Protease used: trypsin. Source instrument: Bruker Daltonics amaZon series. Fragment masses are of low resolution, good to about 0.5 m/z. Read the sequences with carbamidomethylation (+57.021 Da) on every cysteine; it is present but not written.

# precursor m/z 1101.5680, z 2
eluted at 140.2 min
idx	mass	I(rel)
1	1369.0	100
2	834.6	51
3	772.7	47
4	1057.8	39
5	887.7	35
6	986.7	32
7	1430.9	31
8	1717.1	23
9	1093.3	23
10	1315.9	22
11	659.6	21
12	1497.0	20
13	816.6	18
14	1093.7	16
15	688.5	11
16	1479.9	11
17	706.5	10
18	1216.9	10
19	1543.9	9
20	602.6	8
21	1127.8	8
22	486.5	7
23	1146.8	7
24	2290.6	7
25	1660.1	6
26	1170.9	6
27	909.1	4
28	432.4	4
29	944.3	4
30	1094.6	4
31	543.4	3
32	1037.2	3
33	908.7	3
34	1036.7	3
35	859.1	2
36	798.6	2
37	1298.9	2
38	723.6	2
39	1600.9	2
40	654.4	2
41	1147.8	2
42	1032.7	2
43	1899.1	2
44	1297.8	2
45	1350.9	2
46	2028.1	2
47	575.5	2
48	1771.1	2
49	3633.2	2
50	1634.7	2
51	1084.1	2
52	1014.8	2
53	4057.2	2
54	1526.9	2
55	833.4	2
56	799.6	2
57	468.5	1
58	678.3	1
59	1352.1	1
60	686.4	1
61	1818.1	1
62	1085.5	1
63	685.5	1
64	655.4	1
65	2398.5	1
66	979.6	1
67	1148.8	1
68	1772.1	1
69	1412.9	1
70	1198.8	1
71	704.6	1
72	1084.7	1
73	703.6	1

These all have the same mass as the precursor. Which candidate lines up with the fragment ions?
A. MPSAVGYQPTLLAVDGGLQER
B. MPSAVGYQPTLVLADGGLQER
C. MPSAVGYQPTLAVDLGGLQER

C fits best. Looking at matched b and y ions, we get 22 for A, 22 for B and 28 for C.

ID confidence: 0.99
Interpreted peaks: y(3)+ (432.4) | b(5)-H2O+ (468.5) | b(5)+ (486.5) | b(6)+ (543.4) | y(5)+ (602.6) | y(6)+ (659.6) | b(7)-H2O+ (688.5) | b(7)+ (706.5) | y(7)+ (772.7) | b(8)-H2O+ (816.6) | b(8)+ (834.6) | y(16)++ (859.1) | y(8)+ (887.7) | y(17)++ (908.7) | y(18)++ (944.3) | y(9)+ (986.7) | b(10)-H2O+ (1014.8) | b(10)+ (1032.7) | y(10)+ (1057.8) | b(11)-H2O+ (1127.8) | y(11)+ (1170.9) | b(12)-H2O+ (1198.8) | b(12)+ (1216.9) | b(13)-NH3+ (1298.9) | b(13)+ (1315.9) | y(13)+ (1369.0) | b(14)-H2O+ (1412.9) | b(14)+ (1430.9) | y(14)-NH3+ (1479.9) | y(14)+ (1497.0) | b(15)-NH3+ (1526.9) | b(15)+ (1543.9) | b(16)+ (1600.9) | y(15)+ (1660.1) | y(16)+ (1717.1) | b(18)+ (1771.1) | b(18)+ isotope (1772.1) | b(19)+ (1899.1) | b(20)+ (2028.1)